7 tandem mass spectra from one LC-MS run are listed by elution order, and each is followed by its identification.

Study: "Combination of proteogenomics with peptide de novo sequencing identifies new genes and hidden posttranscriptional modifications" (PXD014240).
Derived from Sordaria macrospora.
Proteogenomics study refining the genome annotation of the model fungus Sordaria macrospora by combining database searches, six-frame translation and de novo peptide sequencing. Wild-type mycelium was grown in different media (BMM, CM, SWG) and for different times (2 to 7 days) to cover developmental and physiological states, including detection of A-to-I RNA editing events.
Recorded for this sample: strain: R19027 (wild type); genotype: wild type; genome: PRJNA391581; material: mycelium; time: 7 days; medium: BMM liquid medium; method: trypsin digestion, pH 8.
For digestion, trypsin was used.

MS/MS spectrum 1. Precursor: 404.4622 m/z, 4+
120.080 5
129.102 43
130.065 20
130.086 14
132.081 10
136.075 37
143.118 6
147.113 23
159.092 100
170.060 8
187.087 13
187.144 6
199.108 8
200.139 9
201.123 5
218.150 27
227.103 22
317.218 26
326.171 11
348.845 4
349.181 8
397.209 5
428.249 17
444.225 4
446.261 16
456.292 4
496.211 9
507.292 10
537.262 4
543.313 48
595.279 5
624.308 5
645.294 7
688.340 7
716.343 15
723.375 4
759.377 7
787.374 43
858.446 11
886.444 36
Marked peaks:
m/z 147.113: y1
m/z 218.150: y2
m/z 317.218: y3
m/z 446.261: y4
m/z 543.313: y5
m/z 645.294: b5
m/z 716.343: b6
m/z 787.374: b7
m/z 886.444: b8
m/z 129.102: y1-H2O
m/z 130.086: y1-NH3
m/z 200.139: y2-H2O
m/z 201.123: y2-NH3
m/z 428.249: y4-H2O
m/z 688.340: a6
m/z 759.377: a7
m/z 858.446: a8
m/z 199.108: int(PE-CO)
m/z 227.103: int(PE)
m/z 326.171: int(PEV)
m/z 397.209: int(PEVA)
m/z 136.075: immonium Y
m/z 159.092: immonium W
Ranking:
1) YKESHAAVWPEVAK - very strong
PTMs: none; Molecular formula: C75H111N19O21; Protein match: DUF718 domain protein (SMACR_05414, A0A8S8ZKW3)

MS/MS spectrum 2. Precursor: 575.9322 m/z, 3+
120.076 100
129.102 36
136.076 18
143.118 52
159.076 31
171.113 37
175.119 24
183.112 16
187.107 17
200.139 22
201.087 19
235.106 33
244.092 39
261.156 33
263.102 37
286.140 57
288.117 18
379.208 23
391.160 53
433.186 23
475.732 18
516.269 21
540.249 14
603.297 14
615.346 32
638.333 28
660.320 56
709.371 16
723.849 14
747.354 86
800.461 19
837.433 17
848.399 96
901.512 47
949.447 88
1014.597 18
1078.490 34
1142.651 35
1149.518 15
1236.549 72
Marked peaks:
m/z 175.119: y1
m/z 379.208: y3
m/z 516.269: y4
m/z 603.297: y5
m/z 660.320: y6
m/z 747.354: y7
m/z 848.399: y8
m/z 949.447: y9
m/z 1078.490: y10
m/z 1149.518: y11
m/z 1236.549: y12
m/z 263.102: b2
m/z 391.160: b3
m/z 235.106: a2
m/z 159.076: int(SA)
m/z 187.107: int(VS)
m/z 201.087: int(AE)
m/z 244.092: int(DQ)
m/z 288.117: int(SAE)
Ranking:
1) FDQVSAETTSGSHGFR - very strong
PTMs: none; Molecular formula: C73H108N22O27; Protein match: Kinase (SMACR_01035, A0A8S8ZUU4)
Probably co-isolated: VADVAQGAITGKPASVNK (3+, m/z 575.99): b2 171.113, y2 261.156, b3 286.140, y6 615.346, y8 800.461, y9 901.512, y10 1014.597, y12 1142.651

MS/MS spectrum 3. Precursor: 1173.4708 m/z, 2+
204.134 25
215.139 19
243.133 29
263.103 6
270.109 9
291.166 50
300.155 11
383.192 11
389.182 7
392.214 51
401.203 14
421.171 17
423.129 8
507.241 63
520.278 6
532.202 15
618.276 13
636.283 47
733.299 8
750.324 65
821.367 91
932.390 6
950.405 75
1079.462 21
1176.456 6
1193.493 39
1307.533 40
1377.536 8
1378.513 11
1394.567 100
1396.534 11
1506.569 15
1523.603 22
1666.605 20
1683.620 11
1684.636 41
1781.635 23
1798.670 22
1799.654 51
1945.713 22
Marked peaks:
m/z 204.134: y2
m/z 291.166: y3
m/z 392.214: y4
m/z 507.241: y5
m/z 636.283: y6
m/z 750.324: y7
m/z 821.367: y8
m/z 950.405: y9
m/z 1193.493: y11
m/z 1307.533: y12
m/z 1394.567: y13
m/z 1523.603: y14
m/z 1798.670: y16
m/z 243.133: b2
m/z 300.155: b3
m/z 401.203: b4
m/z 1396.534: b12
m/z 618.276: y6-H2O
m/z 733.299: y7-NH3
m/z 932.390: y9-H2O
m/z 1176.456: y11-NH3
m/z 1377.536: y13-NH3
m/z 1506.569: y14-NH3
m/z 1666.605: y15-NH3
m/z 1781.635: y16-NH3
m/z 383.192: b4-H2O
m/z 1378.513: b12-H2O
m/z 215.139: a2
m/z 263.103: int(FD)
m/z 421.171: int(GTFD)
m/z 423.129: int(FDC[Carbamidomethyl])
Ranking:
1) IEGTFDC[Carbamidomethyl]ESNNEEANEDTSGK - very strong
PTMs: carbamidomethylation on C7; Molecular formula: C92H140N26O44S; Protein match: Uncharacterized protein (SMACR_05542, A0A8S9A1P9)

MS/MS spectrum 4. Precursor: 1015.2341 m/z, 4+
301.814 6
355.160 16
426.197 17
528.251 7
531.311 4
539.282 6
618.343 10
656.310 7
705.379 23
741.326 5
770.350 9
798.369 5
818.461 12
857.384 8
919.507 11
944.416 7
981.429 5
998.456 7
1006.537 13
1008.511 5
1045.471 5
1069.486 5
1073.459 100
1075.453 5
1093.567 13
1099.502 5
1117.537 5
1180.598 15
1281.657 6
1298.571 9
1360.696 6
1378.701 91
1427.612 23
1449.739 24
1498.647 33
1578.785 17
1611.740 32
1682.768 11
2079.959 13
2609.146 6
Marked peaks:
m/z 531.311: y5
m/z 618.343: y6
m/z 705.379: y7
m/z 818.461: y8
m/z 919.507: y9
m/z 1006.537: y10
m/z 1093.567: y11
m/z 1180.598: y12
m/z 1281.657: y13
m/z 1378.701: y14
m/z 1449.739: y15
m/z 1578.785: y16
m/z 528.251: b4
m/z 656.310: b5
m/z 770.350: b6
m/z 857.384: b7
m/z 944.416: b8
m/z 1073.459: b9
m/z 1298.571: b11
m/z 1427.612: b12
m/z 1498.647: b13
m/z 1611.740: b14
m/z 1682.768: b15
m/z 1069.486: b20²⁺
m/z 1360.696: y14-H2O
m/z 355.160: int(EPQ)
m/z 426.197: int(PQEA)
m/z 539.282: int(PQEAI)
Ranking:
1) RQQDQNSSEPQEAIAGQNVGENVEAPTSSSTLSSSSIPK - very strong
PTMs: none; Molecular formula: C164H269N51O69; Protein match: Uncharacterized protein (SMACR_02412, A0A8S8ZGS2)

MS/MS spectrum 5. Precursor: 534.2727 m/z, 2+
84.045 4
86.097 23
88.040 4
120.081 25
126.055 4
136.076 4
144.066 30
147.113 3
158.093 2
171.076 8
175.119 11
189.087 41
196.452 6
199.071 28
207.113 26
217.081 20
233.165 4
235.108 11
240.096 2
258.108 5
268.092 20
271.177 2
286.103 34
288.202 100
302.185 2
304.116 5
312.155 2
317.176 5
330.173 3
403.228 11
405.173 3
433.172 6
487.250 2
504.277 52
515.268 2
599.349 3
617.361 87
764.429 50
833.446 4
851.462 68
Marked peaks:
m/z 175.119: y1
m/z 288.202: y2
m/z 403.228: y3
m/z 504.277: y4
m/z 617.361: y5
m/z 764.429: y6
m/z 851.462: y7
m/z 217.081: b2
m/z 304.116: b3
m/z 158.093: y1-NH3
m/z 271.177: y2-NH3
m/z 487.250: y4-NH3
m/z 599.349: y5-H2O
m/z 833.446: y7-H2O
m/z 199.071: b2-H2O
m/z 286.103: b3-H2O
m/z 433.172: b4-H2O
m/z 88.040: a1
m/z 189.087: a2
m/z 207.113: int(SF-CO)
m/z 235.108: int(SF)
m/z 86.097: immonium L/I
m/z 120.081: immonium F
Ranking:
1) DTSFLTDLR - very strong
PTMs: none; Molecular formula: C46H74N12O17; Protein match: Nucleoporin NUP188 (SMACR_02230, A0A8S8ZMT2)

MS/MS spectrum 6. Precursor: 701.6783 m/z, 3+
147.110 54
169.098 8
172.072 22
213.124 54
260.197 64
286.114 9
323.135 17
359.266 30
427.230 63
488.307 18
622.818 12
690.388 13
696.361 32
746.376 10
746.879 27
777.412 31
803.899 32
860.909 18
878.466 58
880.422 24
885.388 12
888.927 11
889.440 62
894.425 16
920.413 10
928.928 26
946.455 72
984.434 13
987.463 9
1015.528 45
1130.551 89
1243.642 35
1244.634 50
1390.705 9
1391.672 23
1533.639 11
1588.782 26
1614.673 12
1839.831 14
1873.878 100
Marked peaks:
m/z 260.197: y2
m/z 359.266: y3
m/z 488.307: y4
m/z 690.388: y6
m/z 777.412: y7
m/z 878.466: y8
m/z 1015.528: y9
m/z 1130.551: y10
m/z 1243.642: y11
m/z 1390.705: y12
m/z 746.376: y13²⁺
m/z 888.927: y16²⁺
m/z 213.124: b2
m/z 1588.782: y14-NH3
m/z 880.422: y16-NH3²⁺
m/z 1873.878: y17-NH3
m/z 172.072: int(NG)
m/z 286.114: int(NGN)
Ranking:
1) [Acetyl]-AVNGNNTFLDHTSAMEVLK - very strong
PTMs: acetylation on the N-terminus; Molecular formula: C90H143N25O31S; Protein match: Inosine-5'-monophosphate dehydrogenase (SMACR_02848, A0A8S8ZTT4)

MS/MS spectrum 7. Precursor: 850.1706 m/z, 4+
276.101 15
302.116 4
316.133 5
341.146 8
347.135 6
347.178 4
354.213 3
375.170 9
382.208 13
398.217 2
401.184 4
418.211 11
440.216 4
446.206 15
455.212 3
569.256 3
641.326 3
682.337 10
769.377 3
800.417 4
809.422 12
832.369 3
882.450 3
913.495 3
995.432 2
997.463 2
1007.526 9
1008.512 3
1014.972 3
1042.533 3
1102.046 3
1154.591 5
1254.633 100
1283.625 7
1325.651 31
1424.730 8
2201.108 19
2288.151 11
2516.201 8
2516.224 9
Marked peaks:
m/z 641.326: y5
m/z 809.422: y7
m/z 1007.526: y9
m/z 1154.591: y10
m/z 1283.625: y11
m/z 2201.108: y19
m/z 2288.151: y20
m/z 2516.224: y22
m/z 769.377: b7
m/z 882.450: b8
m/z 316.133: int(PMS)
m/z 341.146: int(PQD)
m/z 440.216: int(PQDV)
m/z 455.212: int(PEVE)
m/z 569.256: int(PQDVE)
m/z 682.337: int(PQDVEL)
Ranking:
1) ISPQDVELPMSPEVEVQHVEFPTPAHEVTR - strong
PTMs: none; Molecular formula: C150H233N39O49S; Protein match: WW domain-containing protein (SMACR_12886, A0A8S8ZYV8)